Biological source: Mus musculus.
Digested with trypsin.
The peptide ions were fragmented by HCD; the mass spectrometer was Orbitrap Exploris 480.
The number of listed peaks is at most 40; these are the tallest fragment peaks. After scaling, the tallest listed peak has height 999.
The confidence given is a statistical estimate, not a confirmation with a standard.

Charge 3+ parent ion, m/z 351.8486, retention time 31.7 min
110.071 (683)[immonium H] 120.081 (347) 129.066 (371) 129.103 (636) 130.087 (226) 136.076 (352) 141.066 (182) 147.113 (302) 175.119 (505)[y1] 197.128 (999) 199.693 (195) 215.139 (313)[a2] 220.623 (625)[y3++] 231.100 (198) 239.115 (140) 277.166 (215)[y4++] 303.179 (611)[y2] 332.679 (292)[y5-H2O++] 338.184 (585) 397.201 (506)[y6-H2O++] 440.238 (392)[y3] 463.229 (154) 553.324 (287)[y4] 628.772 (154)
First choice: EIEELHQR
Confidence: fairly confident
Other possibilities: n/a
PTMs: none; Chemical formula: C44H72N14O16; Mass error: -1.0 ppm; Share of listed intensity explained: 48%; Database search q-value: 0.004; Source protein: Serine/threonine-protein kinase 3 (Stk3, Q9JI10)